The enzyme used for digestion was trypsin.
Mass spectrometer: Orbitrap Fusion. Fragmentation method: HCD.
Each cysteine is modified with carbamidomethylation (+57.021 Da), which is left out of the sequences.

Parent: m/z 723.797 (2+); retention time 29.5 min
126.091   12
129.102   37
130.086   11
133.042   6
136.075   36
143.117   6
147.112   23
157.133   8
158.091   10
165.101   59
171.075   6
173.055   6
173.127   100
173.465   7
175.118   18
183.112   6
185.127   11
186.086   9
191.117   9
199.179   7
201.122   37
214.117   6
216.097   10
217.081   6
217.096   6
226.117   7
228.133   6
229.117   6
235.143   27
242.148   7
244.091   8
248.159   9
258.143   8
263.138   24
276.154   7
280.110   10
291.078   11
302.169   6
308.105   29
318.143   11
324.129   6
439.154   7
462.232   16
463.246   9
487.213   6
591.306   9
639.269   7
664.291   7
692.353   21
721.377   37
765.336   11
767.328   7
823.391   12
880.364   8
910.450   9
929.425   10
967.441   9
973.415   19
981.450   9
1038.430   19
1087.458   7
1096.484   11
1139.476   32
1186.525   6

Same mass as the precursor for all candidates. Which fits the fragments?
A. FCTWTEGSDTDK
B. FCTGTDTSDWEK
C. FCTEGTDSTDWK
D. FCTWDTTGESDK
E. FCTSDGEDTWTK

Choose B, FCTGTDTSDWEK.

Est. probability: 99%
Peak identities:
| m/z | ion |
|---|---|
| 129.102 | y1-H2O |
| 130.086 | y1-NH3 |
| 133.042 | imm C(cam) |
| 147.112 | y1 |
| 258.143 | y2-H2O |
| 276.154 | y2 |
| 280.110 | a2 |
| 308.105 | b2 |
| 462.232 | y3 |
| 664.291 | y5 |
| 765.336 | y6 |
| 880.364 | y7 |
| 1038.430 | y9 |
| 1139.476 | y10 |